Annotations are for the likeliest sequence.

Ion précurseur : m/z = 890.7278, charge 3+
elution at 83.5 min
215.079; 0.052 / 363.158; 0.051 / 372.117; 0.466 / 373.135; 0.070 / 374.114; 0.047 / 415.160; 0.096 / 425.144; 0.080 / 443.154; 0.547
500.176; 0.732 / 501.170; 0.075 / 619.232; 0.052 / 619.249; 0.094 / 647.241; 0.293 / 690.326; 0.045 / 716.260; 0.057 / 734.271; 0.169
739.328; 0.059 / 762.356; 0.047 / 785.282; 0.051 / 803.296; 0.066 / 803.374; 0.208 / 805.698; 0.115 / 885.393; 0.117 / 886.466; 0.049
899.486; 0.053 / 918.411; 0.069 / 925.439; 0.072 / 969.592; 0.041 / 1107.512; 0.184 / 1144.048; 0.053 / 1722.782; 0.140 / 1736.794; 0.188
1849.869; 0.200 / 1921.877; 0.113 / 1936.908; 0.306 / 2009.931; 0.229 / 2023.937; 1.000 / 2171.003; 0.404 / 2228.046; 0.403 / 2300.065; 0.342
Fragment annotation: b3 = 372.117, int. EEN = 373.135, a4 = 415.160, b4-H2O = 425.144, b4 = 443.154, b5 = 500.176, a6 = 619.249, b6 = 647.241, b7-H2O = 716.260, b7 = 734.271, b8-H2O = 803.296, y14++ = 803.374, y8 = 899.486, y16++ = 925.439, y15 = 1736.794, y16 = 1849.869, y17 = 1936.908, y18 = 2023.937, y19 = 2171.003, y20 = 2228.046
Possible identities:
  C(pyrocam)VEAGFSSIMFDGSHYPIEENVAK: 40%
Measured neutral mass: 2669.162 Da

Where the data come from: Proteins were digested with trypsin.